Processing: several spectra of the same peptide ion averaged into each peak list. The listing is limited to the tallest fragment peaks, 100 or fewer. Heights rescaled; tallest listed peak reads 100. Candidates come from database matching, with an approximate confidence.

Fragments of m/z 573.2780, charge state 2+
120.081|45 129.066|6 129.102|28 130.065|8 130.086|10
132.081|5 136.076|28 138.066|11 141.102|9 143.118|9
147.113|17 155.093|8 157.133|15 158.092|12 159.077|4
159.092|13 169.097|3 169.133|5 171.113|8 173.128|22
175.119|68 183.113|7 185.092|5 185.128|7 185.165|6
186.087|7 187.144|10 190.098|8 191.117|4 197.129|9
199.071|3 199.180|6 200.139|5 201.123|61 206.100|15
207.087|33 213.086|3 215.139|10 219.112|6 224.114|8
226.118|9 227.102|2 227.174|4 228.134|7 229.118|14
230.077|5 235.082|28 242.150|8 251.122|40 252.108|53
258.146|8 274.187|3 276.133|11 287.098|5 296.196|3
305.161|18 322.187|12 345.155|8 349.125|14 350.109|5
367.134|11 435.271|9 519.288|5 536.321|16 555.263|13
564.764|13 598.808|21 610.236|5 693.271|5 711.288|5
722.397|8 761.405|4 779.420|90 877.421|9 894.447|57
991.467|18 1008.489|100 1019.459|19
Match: HNDGWTIFR
Posterior probability: 99%
Not ruled out: none found
PTMs: none | Protein match: Threonine--tRNA ligase (thrS, P0A8M3) | Residues: 267-275 | Stretches of unproven order: none
Explained peaks: 175.119 y1, 322.187 y2, 435.271 y3, 536.321 y4, 722.397 y5, 779.420 y6, 894.447 y7, 1008.489 y8, 252.108 b2, 367.134 b3, 610.236 b5, 711.288 b6, 158.092 y1-NH3, 305.161 y2-NH3, 519.288 y4-NH3, 761.405 y6-H2O, 877.421 y7-NH3, 991.467 y8-NH3, 235.082 b2-NH3, 349.125 b3-H2O, 350.109 b3-NH3, 693.271 b6-H2O, 224.114 a2, 564.764 prec-NH3²⁺, 187.144 int(TI-CO), 197.129 int(TI-H2O), 215.139 int(TI), 230.077 int(ND), 287.098 int(NDG), 345.155 int(GWT), 120.081 immonium F, 159.092 immonium W

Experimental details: This sample is of Escherichia coli origin. The technique used to fragment the peptides was HCD.